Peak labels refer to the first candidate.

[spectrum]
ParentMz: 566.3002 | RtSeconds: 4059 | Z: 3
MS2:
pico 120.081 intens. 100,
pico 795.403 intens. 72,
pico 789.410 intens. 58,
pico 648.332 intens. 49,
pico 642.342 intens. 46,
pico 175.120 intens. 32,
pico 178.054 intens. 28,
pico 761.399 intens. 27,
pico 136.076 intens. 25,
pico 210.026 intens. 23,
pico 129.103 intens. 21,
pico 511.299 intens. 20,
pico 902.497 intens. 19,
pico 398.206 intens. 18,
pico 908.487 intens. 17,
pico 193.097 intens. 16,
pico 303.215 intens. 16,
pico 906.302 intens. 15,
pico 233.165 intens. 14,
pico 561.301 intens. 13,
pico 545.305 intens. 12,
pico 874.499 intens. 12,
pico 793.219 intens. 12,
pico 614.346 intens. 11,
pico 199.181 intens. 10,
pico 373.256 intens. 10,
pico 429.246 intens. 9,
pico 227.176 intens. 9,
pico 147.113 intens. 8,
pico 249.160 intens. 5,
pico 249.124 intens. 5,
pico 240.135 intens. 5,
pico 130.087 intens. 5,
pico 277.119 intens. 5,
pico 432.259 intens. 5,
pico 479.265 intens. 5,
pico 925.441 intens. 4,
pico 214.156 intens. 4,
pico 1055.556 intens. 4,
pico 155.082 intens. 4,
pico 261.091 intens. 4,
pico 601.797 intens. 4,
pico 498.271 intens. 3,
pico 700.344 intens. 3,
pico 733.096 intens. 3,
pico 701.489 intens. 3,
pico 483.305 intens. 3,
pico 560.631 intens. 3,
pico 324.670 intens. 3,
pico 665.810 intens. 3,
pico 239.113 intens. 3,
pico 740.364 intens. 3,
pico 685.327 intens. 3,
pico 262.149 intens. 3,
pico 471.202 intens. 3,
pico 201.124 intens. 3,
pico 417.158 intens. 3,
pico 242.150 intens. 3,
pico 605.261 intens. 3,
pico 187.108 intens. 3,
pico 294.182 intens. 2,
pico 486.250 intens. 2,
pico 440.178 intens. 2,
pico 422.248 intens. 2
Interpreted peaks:
* 175.120 = y1
* 303.215 = y2
* 432.259 = y3
* 561.301 = y4
* 648.332 = y5
* 324.670 = y5++
* 795.403 = y6
* 398.206 = y6++
* 908.487 = y7
* 1055.556 = y8
* 511.299 = b5
* 642.342 = b6
* 789.410 = b7
* 902.497 = b8
* 483.305 = a5
* 614.346 = a6
* 874.499 = a8
* 560.631 = prec-NH3+++
* 187.108 = int. VS
* 120.081 = immonium F
Leading candidate: RPVSAMFIFSEEKR
Estimated confidence: 99%
Elemental formula: C76H121N21O21S; Share of listed intensity explained: 60%; From protein: Nucleolar transcription factor 1 (UBTF, P17480); Protein positions: 409-422; Protein's organism: Homo sapiens; Measured neutral mass: 1695.879 Da

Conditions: The sample is from Homo sapiens. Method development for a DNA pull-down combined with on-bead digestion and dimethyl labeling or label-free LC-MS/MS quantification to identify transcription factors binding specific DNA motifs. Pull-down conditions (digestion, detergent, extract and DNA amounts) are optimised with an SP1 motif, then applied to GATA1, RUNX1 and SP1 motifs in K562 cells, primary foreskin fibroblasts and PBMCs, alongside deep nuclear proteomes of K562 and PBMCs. Recorded for this sample: treatment: SP1 motif DNA; method: label-free; reduction/alkylation: DTT and iodoacetamide. enzyme=trypsin. Precursor fragmentation: HCD.